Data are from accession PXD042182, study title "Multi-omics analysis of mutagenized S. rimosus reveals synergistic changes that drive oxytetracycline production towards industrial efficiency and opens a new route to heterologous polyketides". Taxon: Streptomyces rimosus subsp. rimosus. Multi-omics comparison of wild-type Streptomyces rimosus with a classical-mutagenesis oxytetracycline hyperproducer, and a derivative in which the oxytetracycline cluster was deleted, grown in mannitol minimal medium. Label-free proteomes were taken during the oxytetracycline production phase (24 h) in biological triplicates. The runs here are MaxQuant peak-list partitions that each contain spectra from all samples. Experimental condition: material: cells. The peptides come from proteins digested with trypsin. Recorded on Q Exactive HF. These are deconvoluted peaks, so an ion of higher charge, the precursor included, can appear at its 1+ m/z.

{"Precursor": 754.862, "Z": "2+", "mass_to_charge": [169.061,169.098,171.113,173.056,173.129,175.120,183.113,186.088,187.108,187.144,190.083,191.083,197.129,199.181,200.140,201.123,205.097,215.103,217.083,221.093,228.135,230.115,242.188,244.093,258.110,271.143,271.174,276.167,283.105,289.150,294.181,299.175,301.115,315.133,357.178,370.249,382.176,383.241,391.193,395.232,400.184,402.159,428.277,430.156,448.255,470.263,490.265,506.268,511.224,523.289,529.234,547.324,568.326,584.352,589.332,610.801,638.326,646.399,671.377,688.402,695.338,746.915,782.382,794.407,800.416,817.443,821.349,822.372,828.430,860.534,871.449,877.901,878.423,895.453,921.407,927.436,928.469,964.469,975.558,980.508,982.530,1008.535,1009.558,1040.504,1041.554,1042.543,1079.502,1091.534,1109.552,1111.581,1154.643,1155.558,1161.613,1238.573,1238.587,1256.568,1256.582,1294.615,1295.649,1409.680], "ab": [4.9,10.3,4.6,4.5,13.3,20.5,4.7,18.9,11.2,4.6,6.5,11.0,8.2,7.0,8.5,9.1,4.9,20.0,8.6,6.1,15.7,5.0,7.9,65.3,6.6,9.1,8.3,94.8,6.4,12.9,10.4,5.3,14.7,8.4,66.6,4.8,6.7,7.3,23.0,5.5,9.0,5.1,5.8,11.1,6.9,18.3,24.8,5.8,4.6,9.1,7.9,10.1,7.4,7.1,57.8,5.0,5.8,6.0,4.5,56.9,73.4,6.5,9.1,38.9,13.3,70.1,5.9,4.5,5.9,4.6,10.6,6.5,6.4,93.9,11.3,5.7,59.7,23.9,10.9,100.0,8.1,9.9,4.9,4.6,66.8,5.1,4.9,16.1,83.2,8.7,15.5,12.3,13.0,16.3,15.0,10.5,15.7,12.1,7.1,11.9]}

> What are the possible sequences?
VDGQEYEVVVDTR [99%]

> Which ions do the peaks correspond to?
y8 at 980.508, y2 at 276.167, y9 at 1109.552, y7 at 817.443, y5 at 589.332, y6 at 688.402, y4 at 490.265, y3 at 391.193, y1 at 175.120, b2 at 215.103, y9-H2O at 1091.534, int DGQ at 301.115, y7-NH3 at 800.416, a2 at 187.108, int DGQE at 430.156, b4 at 400.184, int GQE at 315.133, b4-H2O at 382.176, y10-NH3++ at 610.801, y6-NH3 at 671.377